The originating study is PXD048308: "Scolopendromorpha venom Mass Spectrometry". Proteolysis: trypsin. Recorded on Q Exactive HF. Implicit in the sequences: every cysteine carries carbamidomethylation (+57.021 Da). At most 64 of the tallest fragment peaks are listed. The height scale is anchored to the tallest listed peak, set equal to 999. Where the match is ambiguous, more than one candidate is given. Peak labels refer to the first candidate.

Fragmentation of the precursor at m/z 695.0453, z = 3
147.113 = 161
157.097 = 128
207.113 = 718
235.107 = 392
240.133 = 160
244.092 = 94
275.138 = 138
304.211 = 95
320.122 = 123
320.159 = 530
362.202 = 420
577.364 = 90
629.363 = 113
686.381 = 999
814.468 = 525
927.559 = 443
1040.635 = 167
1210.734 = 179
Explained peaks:
* 147.11 = y1
* 362.20 = y4
* 629.36 = y7
* 686.38 = y8
* 814.47 = y9
* 927.56 = y10
* 1040.64 = y11
* 577.36 = y12(2+)
* 1210.73 = y13
* 157.10 = b2
* 320.16 = b3
* 207.11 = YA-CO internal
* 235.11 = YA internal
* 244.09 = AGD internal
* 320.12 = GDF internal
Leading candidate: GVYAGDFYGLLIKGPAVSGAK, secure
Calculated mass: 2082.1150 Da; Error: -0.4 ppm; Matched intensity: 93%; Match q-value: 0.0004; From protein: Scol-DUF3472 (A0A646QFL5); Observed mass: 2082.114 Da; Residues whose order the peaks leave open: G1-V2, A4-Y8, P15-V17, S18-A20